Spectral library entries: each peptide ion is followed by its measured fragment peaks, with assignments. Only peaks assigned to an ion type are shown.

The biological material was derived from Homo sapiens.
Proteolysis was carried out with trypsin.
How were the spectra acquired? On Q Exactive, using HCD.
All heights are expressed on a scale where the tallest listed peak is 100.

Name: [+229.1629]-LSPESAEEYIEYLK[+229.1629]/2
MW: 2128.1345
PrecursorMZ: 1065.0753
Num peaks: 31
136.076 10 imm(Y)
230.170 100 tag ion
315.259 27 a1
343.254 51 b1
376.276 52 y1
402.292 11 a2
430.286 49 b2
489.360 23 y2
514.215 5 int. PESAE
628.386 7 a4
652.422 27 y3
656.383 15 b4
715.420 3 a5
743.415 13 b5
781.465 18 y4
814.451 9 b6
894.547 12 y5
915.501 5 a7
943.494 14 b7
1044.540 3 a8
1056.568 5 parent-NH3++
1057.619 9 y6
1072.535 27 b8
1235.597 17 b9
1236.597 17 b9 M+1
1315.699 3 y8
1348.672 10 b10
1477.728 13 b11
1640.800 3 b12
1699.852 12 y12
1700.870 13 y12 M+1
Probability: 99%

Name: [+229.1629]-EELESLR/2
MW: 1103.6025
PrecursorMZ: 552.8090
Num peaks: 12
158.092 24 y1-NH3
175.119 86 y1
230.170 100 tag ion
331.218 18 a1
359.212 14 b1
375.235 17 y3
488.255 28 b2
601.339 28 b3
730.381 45 b4
746.403 16 y6
799.401 18 b5-H2O
817.415 36 b5
Probability: 99%